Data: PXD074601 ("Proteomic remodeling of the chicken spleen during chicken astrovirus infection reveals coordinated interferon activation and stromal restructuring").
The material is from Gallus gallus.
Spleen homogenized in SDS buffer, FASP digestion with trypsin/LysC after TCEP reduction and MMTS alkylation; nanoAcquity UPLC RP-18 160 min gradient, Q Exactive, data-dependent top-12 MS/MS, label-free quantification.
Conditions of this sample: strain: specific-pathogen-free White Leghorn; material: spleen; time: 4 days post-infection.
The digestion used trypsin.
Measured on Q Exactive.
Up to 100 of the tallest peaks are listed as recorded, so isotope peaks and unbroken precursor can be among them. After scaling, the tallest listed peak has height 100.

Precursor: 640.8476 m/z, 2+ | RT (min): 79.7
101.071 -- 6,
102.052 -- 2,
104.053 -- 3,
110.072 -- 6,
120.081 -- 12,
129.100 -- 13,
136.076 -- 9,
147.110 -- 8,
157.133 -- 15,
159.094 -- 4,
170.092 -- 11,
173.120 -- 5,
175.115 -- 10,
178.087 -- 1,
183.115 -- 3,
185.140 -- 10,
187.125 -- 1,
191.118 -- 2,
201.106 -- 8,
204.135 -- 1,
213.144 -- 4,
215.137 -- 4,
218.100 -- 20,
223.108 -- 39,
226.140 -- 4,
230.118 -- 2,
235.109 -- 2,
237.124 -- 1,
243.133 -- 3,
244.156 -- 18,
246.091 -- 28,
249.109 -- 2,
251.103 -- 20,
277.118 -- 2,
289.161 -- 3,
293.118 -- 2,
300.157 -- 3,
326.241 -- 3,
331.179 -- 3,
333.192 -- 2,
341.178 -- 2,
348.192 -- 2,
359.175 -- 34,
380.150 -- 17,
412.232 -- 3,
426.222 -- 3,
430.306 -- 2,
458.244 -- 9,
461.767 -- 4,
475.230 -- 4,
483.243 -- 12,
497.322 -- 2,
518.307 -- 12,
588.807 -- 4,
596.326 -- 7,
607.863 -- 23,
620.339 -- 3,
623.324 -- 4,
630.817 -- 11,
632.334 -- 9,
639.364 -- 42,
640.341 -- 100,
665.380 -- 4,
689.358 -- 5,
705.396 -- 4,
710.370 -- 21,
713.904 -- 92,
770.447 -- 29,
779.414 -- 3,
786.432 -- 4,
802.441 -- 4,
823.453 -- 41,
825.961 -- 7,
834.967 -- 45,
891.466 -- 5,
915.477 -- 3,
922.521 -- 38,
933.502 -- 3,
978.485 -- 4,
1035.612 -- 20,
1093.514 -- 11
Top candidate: NMLVLNLGHNR [high, 99%]
Elemental formula: C54H93N19O15S; Calculated monoisotopic mass: 1279.6819 Da; Mass error: -1.0 ppm; Share of listed intensity explained: 27%; Cleavages seen: 8 of 10; Order not shown by the fragments: N1-M2, N10-R11
Peak annotations: M immonium at 104.053, H immonium at 110.072, b2 at 246.091, y2 at 289.161, internal LVL at 326.241, a3 at 331.179, b3 at 359.175, y7++ at 412.232, y3 at 426.222, b4 at 458.244, y8++ at 461.767, y4 at 483.243, y9++ at 518.307, y5 at 596.326, precursor-NH3++ at 632.334, y6 at 710.370, y7 at 823.453, y8 at 922.521, y9 at 1035.612
Probable co-eluting peptide: ALDSGDVSTVWK, 2+, precursor 639.32. Ions: b3 at 300.157, y2 at 333.192, y5 at 620.339, y9 at 978.485, y10 at 1093.514